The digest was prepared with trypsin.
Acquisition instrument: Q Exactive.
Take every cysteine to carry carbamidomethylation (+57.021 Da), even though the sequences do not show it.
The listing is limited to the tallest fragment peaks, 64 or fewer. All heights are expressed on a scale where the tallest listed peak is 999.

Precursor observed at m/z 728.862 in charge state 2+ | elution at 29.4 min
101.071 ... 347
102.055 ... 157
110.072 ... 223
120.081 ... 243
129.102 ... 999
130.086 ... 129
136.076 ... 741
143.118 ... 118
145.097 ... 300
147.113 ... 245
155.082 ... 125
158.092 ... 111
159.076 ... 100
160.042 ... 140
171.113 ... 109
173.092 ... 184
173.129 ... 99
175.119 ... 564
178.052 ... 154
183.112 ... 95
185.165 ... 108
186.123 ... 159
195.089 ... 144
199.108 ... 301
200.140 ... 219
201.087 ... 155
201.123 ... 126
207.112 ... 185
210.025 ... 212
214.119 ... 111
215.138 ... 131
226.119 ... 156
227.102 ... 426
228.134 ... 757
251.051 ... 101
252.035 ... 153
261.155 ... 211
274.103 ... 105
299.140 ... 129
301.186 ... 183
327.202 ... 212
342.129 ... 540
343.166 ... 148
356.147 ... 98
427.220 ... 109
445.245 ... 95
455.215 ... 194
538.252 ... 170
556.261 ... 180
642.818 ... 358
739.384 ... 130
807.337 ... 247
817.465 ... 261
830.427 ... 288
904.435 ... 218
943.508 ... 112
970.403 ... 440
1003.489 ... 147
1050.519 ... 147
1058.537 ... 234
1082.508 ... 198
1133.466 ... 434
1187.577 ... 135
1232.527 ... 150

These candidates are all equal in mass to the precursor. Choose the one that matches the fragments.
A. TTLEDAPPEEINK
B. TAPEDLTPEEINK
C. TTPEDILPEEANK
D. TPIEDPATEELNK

Answer: B

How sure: 0.99
Marked peaks:
102.055 immonium E
129.102 y1-H2O
130.086 y1-NH3
145.097 a2
147.113 y1
155.082 b2-H2O
173.092 b2
261.155 y2
642.818 y11++
830.427 y7
943.508 y8
1058.537 y9
1187.577 y10